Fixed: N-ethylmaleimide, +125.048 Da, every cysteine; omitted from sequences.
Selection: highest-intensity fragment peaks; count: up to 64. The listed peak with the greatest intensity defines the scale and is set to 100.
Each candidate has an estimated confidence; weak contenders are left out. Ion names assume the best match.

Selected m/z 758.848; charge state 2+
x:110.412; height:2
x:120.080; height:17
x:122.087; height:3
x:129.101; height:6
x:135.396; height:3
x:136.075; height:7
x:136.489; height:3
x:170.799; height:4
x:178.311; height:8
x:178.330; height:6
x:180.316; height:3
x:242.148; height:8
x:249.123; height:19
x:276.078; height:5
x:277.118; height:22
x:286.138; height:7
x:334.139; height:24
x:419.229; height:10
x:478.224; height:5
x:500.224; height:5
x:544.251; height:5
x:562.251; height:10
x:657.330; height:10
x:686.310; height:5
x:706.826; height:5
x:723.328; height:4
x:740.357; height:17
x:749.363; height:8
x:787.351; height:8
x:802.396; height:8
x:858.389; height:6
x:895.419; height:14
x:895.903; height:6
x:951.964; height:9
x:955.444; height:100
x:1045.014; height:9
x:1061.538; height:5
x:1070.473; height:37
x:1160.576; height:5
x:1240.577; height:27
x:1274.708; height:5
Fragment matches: 500.224: y3, 686.310: y4, 787.351: y5, 858.389: y6, 955.444: y7, 478.224: y7++, 1070.473: y8, 1240.577: y10, 277.118: b2, 334.139: b3, 562.251: b5, 249.123: a2, 286.138: internal-GLD, 120.080: F immonium
Suggested sequence: FEGLDPATWCPR 99%
PTMs: only the fixed ones; Chemical formula: C69H97N17O20S; Observed mass: 1515.681 Da

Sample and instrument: Species in the dataset: Yarrowia lipolytica and Rhodotorula toruloides. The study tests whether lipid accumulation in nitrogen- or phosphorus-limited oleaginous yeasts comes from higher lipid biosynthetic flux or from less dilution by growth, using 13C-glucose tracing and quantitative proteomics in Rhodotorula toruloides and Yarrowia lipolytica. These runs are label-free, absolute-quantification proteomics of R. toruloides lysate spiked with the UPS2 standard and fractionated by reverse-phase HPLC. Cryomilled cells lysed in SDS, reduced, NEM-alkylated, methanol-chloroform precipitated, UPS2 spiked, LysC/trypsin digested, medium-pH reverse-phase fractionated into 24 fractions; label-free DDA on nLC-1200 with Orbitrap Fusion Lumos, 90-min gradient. Sample details: strain: IFO0880; material: cells; method: label-free data-dependent acquisition, Orbitrap Fusion Lumos. The proteins underwent trypsin digestion. Fragmentation: HCD.